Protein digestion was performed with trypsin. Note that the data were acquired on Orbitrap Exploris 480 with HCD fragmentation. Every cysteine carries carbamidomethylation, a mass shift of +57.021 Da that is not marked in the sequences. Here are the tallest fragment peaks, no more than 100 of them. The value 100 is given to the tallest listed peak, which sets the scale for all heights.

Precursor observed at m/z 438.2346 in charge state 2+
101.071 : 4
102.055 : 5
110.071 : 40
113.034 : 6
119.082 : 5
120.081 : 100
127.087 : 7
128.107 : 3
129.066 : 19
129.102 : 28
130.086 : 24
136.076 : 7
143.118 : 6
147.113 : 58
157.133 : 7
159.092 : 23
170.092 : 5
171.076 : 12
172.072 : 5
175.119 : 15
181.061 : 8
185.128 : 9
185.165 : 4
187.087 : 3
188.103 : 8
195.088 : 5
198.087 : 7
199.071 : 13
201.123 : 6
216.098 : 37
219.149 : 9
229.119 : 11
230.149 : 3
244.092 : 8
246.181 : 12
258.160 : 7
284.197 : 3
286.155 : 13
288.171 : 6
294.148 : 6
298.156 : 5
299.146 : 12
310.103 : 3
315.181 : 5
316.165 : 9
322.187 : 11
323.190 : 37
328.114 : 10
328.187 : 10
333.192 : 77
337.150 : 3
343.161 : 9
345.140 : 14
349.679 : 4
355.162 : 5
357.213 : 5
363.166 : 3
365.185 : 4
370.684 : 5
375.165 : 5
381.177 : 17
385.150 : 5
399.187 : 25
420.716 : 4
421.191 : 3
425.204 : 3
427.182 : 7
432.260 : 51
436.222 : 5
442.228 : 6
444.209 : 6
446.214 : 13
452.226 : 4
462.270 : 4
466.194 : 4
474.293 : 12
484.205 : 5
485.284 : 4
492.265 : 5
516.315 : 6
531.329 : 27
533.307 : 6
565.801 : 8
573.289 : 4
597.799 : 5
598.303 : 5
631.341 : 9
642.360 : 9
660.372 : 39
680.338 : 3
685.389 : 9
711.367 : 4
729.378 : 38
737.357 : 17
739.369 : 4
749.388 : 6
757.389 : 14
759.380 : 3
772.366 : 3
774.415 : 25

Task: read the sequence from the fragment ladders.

Precursor at m/z 438.2346 and 2+, hence neutral mass 874.455 Da.

Here is the y series, read from the C-terminus and starting from water plus a proton (19.018):
y1 147.113: +128.095 = K
y2 333.192: +186.079 = W
y3 432.260: +99.068 = V
y4 531.329: +99.069 = V
y5 660.372: +129.043 = E
y6 774.415: +114.043 = N
What is left from the last y ion to MH+: 101.05 = T

b ladder, read from the N-terminal end, beginning with a proton (1.007):
b2 216.098: +215.091 = a gap (could be N + T, or Q + S, in either order)
b3 345.140: +129.042 = E
b4 444.209: +99.069 = V
Interval from the last b ion to the full peptide (MH+ less H2O): 413.24 = an unassigned stretch

The matching peptide is TNEVVWK; 874.455 Da is its calculated mass.

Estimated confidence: confident, 99%
Marked peaks:
| m/z | ion |
|---|---|
| 147.11 | y1 +K |
| 333.19 | y2 +W |
| 432.26 | y3 +V |
| 531.33 | y4 +V |
| 660.37 | y5 +E |
| 774.42 | y6 +N |
| 216.10 | b2 +TN |
| 345.14 | b3 +E |
| 444.21 | b4 +V |
| 129.10 | y1-H2O |
| 130.09 | y1-NH3 |
| 315.18 | y2-H2O |
| 316.17 | y2-NH3 |
| 642.36 | y5-H2O |
| 757.39 | y6-NH3 |
| 198.09 | b2-H2O |
| 199.07 | b2-NH3 |
| 328.11 | b3-NH3 |
| 427.18 | b4-NH3 |
| 188.10 | a2 |
| 328.19 | internal EVV |
| 343.16 | internal NEV |
| 442.23 | internal NEVV |
| 102.06 | E immonium |
| 159.09 | W immonium |